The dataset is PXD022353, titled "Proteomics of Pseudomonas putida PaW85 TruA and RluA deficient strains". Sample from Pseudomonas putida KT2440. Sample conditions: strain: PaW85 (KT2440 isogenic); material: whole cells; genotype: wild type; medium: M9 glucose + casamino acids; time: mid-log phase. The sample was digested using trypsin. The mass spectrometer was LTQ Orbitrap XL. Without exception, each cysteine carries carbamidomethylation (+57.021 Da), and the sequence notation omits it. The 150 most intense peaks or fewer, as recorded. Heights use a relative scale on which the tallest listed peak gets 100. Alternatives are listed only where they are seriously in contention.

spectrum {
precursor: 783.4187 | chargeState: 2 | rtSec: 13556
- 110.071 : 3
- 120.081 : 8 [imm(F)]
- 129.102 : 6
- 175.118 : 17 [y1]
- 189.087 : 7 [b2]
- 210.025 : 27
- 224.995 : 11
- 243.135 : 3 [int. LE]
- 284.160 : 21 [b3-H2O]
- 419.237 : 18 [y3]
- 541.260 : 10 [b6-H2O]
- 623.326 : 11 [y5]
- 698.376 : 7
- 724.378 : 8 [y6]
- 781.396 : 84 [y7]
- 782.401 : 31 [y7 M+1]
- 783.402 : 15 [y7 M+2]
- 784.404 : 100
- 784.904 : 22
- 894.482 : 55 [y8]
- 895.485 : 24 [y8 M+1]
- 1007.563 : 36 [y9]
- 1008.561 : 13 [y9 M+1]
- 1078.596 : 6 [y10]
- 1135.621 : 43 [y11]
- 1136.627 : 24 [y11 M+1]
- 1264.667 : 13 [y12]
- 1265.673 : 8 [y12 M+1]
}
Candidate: TSLEGALLGTGFPFR
Match probability: 0.99
Bonds covered: 11 of 14 | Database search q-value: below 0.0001 | Protein match: Inositol-1-monophosphatase (suhB, Q88PL2) | Protein positions: 149-163 | Order not fixed by the main ion series: T1-S2, G11-F12, P13-F14